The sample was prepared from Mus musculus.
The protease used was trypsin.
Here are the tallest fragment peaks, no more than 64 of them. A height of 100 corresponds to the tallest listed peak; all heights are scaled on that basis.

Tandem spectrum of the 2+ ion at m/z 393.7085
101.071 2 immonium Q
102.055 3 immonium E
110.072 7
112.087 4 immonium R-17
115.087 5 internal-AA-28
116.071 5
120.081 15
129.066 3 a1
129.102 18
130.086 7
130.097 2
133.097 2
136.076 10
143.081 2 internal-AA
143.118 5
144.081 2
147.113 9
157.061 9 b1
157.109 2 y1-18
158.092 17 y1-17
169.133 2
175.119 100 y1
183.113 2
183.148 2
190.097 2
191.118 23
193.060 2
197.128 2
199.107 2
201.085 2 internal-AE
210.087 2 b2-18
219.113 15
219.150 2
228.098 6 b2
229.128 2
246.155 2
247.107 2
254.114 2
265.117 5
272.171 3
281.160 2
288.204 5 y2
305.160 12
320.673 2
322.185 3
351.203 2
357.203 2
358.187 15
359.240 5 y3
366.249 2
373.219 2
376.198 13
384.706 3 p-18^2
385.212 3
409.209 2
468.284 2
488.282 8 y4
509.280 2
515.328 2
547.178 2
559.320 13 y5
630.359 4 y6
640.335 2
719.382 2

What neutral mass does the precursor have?
Subtract 1.00728 from the m/z and multiply the result by 2: 785.402 Da.

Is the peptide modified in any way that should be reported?
Yes. Modification entry: formylation on the N-terminus.

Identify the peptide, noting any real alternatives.
  (+27.99)-QAAEAIR - 0.90